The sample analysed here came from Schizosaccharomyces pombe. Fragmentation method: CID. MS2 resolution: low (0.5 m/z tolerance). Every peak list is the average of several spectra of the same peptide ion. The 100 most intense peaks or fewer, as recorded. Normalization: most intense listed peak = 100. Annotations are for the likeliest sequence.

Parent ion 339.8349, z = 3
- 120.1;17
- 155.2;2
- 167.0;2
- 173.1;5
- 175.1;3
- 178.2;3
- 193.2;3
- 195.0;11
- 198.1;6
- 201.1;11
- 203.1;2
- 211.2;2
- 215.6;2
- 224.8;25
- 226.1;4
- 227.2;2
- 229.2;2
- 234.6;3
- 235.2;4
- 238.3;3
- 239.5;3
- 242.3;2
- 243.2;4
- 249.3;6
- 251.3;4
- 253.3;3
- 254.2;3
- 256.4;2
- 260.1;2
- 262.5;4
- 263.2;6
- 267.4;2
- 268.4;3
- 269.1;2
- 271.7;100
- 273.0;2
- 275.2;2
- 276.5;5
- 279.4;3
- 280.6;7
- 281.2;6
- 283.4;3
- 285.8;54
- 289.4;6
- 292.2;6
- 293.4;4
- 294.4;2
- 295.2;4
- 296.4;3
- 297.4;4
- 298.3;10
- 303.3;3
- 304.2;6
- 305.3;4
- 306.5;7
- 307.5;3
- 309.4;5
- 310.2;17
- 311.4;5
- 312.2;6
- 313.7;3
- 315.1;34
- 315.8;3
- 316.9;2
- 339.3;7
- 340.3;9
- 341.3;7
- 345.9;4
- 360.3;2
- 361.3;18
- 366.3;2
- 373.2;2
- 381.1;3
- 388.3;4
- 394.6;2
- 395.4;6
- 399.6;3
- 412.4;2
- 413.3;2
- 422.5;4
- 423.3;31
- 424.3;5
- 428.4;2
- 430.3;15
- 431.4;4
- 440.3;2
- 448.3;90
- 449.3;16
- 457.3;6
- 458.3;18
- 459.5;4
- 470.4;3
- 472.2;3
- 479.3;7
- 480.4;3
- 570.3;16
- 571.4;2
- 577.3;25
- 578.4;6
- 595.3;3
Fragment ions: 448.3 -> y3+; 285.8 -> b5++; 423.3 -> b4+; 224.8 -> y3++; 361.3 -> y2+; 120.1 -> imm F; 310.2 -> b3+; 570.3 -> b5+; 449.3 -> y3+ M+1; 430.3 -> y3-H2O+; 298.3 -> y4++; 424.3 -> b4+ M+1; 431.4 -> y3-H2O+ M+1; 571.4 -> b5+ M+1
Proposed peptides:
1) GHDIFSWR [99%]
Calculated mass: 1016.4828 Da
From protein: Brefeldin A resistance protein (bfr1, P41820)
Taxon: Schizosaccharomyces pombe
Residues whose order the peaks leave open: G1-D3, W7-R8